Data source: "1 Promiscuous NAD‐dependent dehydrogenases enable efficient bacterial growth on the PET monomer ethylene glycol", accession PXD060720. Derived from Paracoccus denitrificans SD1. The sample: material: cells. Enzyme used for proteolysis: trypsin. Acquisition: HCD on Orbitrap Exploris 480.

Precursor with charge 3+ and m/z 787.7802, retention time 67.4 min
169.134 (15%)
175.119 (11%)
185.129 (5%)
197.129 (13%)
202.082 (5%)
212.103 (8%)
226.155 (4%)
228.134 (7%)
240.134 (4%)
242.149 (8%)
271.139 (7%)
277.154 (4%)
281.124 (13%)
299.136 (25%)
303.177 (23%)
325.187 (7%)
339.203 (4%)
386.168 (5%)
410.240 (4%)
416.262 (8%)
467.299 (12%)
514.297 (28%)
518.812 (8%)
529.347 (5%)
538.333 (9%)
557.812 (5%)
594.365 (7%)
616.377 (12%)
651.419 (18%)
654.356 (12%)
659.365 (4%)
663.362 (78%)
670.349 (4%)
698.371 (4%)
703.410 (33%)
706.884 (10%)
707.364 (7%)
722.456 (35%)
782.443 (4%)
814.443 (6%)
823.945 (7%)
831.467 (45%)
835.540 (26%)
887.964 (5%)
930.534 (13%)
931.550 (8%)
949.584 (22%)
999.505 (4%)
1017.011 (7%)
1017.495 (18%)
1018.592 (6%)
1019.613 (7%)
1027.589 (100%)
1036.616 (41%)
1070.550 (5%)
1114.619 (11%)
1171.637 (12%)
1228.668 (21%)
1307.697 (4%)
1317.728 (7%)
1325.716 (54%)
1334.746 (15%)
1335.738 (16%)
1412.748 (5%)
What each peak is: 175.119 = y1 +R | 303.177 = y3 +GA | 416.262 = y4 +I | 529.347 = y5 +L | 616.377 = y6 +S | 703.410 = y7 +S | 831.467 = y8 +Q | 930.534 = y9 +V | 1027.589 = y10 +P | 514.297 = y10++ | 1114.619 = y11 +S | 557.812 = y11++ | 1171.637 = y12 +G | 1228.668 = y13 +G | 1325.716 = y14 +P | 663.362 = y14++ | 1412.748 = y15 +S | 706.884 = y15++ | 226.155 = b2 +KP | 467.299 = b5 +AAV | 538.333 = b6 +A | 651.419 = b7 +L | 722.456 = b8 +A | 835.540 = b9 +L | 949.584 = b10 +N | 1036.616 = b11 +S | 518.812 = b11++ | 1334.746 = b15 | 814.443 = y8-NH3 | 1307.697 = y14-H2O | 654.356 = y14-H2O++ | 698.371 = y15-NH3++ | 1317.728 = b15-NH3 | 659.365 = b15-NH3++ | 169.134 = internal PV-CO | 185.129 = internal AL | 197.129 = internal PV | 202.082 = internal NS | 212.103 = internal PGG | 228.134 = internal LN | 240.134 = internal PAA | 242.149 = internal AAV | 281.124 = internal NSP-H2O | 299.136 = internal NSP | 325.187 = internal PVQ | 339.203 = internal PAAV | 410.240 = internal PAAVA | 1335.738 = b15 iso1
Interpretation: KPAAVALALNSPGGSPVQSSLIGAR
Probability: 0.99
Mods: none; Calculated mass: 2360.3176 Da; Share of listed intensity explained: 89%; Bond coverage: 20 of 24; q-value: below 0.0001; From protein: Peptidase S49 (Pden_2309, A1B4F6); Species: Paracoccus denitrificans